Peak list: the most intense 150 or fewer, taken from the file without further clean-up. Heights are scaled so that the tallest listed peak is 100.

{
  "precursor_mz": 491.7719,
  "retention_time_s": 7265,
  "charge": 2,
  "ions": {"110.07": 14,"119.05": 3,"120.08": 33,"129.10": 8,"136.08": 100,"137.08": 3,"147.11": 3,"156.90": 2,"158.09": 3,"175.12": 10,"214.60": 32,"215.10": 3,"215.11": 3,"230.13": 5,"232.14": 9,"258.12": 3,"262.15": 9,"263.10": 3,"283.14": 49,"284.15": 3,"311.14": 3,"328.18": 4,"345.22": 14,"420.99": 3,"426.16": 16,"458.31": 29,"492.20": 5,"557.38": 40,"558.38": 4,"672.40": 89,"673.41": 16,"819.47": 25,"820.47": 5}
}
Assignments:
y1 +R	175.12
y2 +G	232.14
y3 +I	345.22
y4 +L	458.31
y5 +V	557.38
y6 +D	672.40
y7 +F	819.47
b2 +YF	311.14
b3 +D	426.16
y1-NH3	158.09
y2-NH3	215.11
a2	283.14
internal DV	215.10
internal FD	263.10
internal DVL	328.18
immonium F	120.08
immonium Y	136.08
immonium Y 13C	137.08
a2 13C	284.15
y5 13C	558.38
y6 13C	673.41
y7 13C	820.47
Candidate peptides:
  YFDVLIGR | 0.99
PTMs: none | Calculated mass: 981.5284 Da | Error: +0.9 ppm | Cleavages seen: 7 of 7 | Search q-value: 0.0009 | Order taken from the database: none

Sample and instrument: The sample: organism: microbial mat metagenome (Epsilon- and Gammaproteobacteria); material: filamentous microbial biofilm; setting: shallow-water marine gas vent, about 3 m depth; extract: total protein, Laemmli buffer and urea, in-gel trypsin digest; method: label-free nanoLC-MS/MS, C18, Q Exactive HF, data-dependent acquisition. Digest: trypsin.